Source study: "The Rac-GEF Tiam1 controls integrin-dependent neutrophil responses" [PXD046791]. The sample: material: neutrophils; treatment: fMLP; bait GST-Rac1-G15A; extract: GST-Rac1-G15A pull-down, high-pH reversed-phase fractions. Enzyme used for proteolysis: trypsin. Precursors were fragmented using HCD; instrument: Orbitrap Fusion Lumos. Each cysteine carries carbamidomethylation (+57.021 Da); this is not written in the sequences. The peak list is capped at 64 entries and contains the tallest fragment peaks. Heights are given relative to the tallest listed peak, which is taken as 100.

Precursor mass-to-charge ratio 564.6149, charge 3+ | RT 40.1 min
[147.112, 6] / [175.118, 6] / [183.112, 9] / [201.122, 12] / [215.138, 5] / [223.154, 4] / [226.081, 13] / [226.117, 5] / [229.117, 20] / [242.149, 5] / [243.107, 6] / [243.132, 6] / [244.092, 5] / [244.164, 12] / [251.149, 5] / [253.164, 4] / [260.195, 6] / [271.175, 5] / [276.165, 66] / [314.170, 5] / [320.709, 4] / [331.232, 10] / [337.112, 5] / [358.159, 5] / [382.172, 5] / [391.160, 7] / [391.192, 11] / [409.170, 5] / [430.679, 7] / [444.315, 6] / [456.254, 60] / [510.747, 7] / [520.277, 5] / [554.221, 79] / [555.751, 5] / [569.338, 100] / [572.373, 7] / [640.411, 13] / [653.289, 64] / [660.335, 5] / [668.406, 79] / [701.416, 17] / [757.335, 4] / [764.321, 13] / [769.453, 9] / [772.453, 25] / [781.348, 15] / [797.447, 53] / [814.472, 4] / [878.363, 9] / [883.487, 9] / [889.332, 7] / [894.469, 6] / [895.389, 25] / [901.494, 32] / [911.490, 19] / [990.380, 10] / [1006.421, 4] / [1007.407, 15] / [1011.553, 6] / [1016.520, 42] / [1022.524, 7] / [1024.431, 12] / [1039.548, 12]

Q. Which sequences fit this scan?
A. IRADIVENQVM(diox)DTR, fairly confident

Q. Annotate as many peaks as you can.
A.
569.338	b5
554.221	y4
668.406	b6
276.165	y2
653.289	y5
456.254	b4
797.447	b7
895.389	y7
229.117	int. DI
911.490	b8
781.348	y6
1007.407	y8-NH3
226.081	int. EN-H2O
764.321	y6-NH3
640.411	a6
1024.431	y8
1039.548	b9
201.122	int. DI-CO
391.192	y3
878.363	y7-NH3
769.453	a7
391.160	int. QVM(diox)
1022.524	b9-NH3
894.469	b8-NH3
175.118	y1
1011.553	a9
243.107	int. NQ
520.277	b9++
244.092	int. EN
382.172	y6-H2O++
253.164	b2-NH3
1006.421	y8-H2O

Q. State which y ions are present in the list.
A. y1, y2, y3, y4, y5, y6, y7 and y8.